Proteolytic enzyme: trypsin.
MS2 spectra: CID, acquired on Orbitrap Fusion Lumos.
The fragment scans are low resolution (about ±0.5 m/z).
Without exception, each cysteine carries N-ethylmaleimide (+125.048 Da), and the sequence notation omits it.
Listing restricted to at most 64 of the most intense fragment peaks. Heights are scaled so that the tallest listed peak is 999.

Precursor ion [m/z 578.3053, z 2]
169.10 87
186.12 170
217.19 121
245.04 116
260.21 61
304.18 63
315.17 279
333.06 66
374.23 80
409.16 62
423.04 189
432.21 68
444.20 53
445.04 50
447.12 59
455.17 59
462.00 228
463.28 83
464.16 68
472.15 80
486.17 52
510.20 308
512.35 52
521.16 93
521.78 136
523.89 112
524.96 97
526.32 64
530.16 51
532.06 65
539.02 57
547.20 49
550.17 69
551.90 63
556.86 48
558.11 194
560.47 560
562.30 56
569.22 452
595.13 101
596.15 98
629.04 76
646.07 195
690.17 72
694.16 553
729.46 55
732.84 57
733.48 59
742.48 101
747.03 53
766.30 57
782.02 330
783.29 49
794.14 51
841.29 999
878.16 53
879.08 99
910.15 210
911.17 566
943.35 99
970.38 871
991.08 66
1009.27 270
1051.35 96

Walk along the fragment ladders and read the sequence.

Since the precursor at m/z 578.3053 has charge 2+, its neutral mass is 1154.596 Da.

y ions, from the C-terminus, starting at water plus a proton (19.018):
y2 260.21: +241.19 = tentatively K/Q + L/I, order unknown
y3 423.04: +162.83 = Y
y4 510.20: +87.16 = S
y6 694.16: +183.96 = tentatively A + L/I, or P + S, order unknown
y7 841.29: +147.13 = F
y8 970.38: +129.09 = E
Going from the last y ion to the whole peptide (MH+): 185.22 = tentatively A + N, or G + K/Q, order unknown

b ions read from the N-terminal end; the starting point is a proton (1.007):
b2 186.12: +185.11 = tentatively A + N, or G + K/Q, order unknown
b3 315.17: +129.05 = E
b4 462.00: +146.83 = F
b6 646.07: +184.07 = tentatively A + L/I, or P + S, order unknown
b(n) 1009.27: +363.20 = a stretch that the mass alone does not identify
Last b ion to whole peptide (MH+, less water): 128.32 = K/Q

b 1009.27 plus y 260.21 differs from the neutral mass plus two protons by 112.87 = L/I

Sequence with mass gaps: [185.11]EF[184.07]SYL(K/Q). Any L could be I.

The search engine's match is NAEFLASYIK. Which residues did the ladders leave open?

185.11: NA, 185.080 by calculation
184.07: LA, 184.121 by calculation
Its calculated mass is 1154.597 Da, and the precursor gives 1154.596.

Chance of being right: 99%
Assignments:
y2 260.21
y3 423.04
y4 510.20
y6 694.16
y7 841.29
y8 970.38
y9^2 521.16
b2 186.12
b3 315.17
b4 462.00
b6 646.07
b9 1009.27
b4-18 444.20
b5-17 558.11
b6-17 629.04
b8-18 878.16
b8-17 879.08
a5 547.20
parent-18^2 569.22